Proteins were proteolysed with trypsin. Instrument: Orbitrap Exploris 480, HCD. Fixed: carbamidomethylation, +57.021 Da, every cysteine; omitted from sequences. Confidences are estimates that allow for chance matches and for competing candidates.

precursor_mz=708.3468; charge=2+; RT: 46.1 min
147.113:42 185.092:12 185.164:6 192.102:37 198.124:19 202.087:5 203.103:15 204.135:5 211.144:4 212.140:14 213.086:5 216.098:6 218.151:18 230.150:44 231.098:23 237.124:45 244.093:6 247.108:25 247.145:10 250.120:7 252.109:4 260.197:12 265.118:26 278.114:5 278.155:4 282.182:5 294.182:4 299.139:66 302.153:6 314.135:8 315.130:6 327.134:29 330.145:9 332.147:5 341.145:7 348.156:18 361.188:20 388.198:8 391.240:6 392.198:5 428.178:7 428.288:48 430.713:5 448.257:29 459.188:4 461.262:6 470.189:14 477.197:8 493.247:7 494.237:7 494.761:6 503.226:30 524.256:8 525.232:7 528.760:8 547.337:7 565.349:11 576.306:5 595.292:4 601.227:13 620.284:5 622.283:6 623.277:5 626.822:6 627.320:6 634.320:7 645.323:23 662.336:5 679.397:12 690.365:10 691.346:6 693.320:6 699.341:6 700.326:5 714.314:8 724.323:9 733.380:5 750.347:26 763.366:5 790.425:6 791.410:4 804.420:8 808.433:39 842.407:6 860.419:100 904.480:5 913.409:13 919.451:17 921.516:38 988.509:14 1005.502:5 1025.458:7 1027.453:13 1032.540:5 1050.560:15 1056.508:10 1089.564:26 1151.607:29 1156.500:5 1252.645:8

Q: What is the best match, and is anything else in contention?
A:
  YYTKPENEMLK, 99%

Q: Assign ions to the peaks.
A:
147.113: y1
260.197: y2
391.240: y3
634.320: y5
763.366: y6
860.419: y7
430.713: y7²⁺
988.509: y8
494.761: y8²⁺
1089.564: y9
626.822: y10²⁺
327.134: b2
428.178: b3
1025.458: b8
1156.500: b9
842.407: y7-H2O
299.139: a2
699.341: precursor-H2O²⁺
341.145: int PEN
470.189: int PENE
601.227: int PENEM
714.314: int PENEML
627.320: y10²⁺ M+1